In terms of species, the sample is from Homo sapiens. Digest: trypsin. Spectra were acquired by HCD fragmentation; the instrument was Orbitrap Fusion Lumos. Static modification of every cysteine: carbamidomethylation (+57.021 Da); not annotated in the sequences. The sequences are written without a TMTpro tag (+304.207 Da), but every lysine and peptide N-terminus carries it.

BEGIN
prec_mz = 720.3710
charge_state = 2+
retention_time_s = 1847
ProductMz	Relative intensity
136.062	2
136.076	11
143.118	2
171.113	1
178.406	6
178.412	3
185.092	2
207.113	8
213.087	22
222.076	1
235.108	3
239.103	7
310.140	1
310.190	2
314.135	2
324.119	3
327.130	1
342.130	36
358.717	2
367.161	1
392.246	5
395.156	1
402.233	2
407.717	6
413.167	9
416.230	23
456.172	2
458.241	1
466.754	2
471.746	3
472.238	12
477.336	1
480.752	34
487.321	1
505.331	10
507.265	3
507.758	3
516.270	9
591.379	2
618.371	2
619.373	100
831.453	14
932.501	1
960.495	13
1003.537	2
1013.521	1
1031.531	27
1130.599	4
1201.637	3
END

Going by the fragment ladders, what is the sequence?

A precursor at m/z 720.3710 with charge 2+ means a neutral mass of 1438.727 Da.

For the b series, read from the N-terminus and start from a proton (1.007):
b1 392.246: +391.239 = S with the terminal +304.21
b2 505.331: +113.085 = L/I
b3 619.373: +114.042 = N
b5 831.453: +212.080 = a gap, perhaps D + P
b6 960.495: +129.042 = E
b7 1031.531: +71.036 = A
b8 1130.599: +99.068 = V
b9 1201.637: +71.038 = A
Spacing between the final b ion and MH+ minus water: 220.09 = a gap, perhaps G + Y

Partial sequence: SLN{212.080}EAVA{220.09}. Read L as L or I.

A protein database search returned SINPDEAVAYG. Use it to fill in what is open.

PD accounts for the 212.080 gap (calc. 212.080).
YG accounts for the 220.09 gap (calc. 220.085).
The peptide's calculated mass is 1438.726 Da.

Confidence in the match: secure
Peak annotations:
mz,ion
136.076,immonium Y
143.118,int. AV-CO
171.113,int. AV
185.092,int. PD-CO
207.113,int. AY-CO
213.087,int. PD
235.108,int. AY
239.103,y_2
310.140,y_3
324.119,int. PDE-H2O
327.130,int. NPD
342.130,int. PDE
392.246,b_1
413.167,int. PDEA
456.172,int. NPDE
477.336,a_2
487.321,b_2-H2O
505.331,b_2
591.379,a_3
619.373,b_3
831.453,b_5
932.501,a_6
960.495,b_6
1003.537,a_7
1013.521,b_7-H2O
1031.531,b_7
1130.599,b_8
1201.637,b_9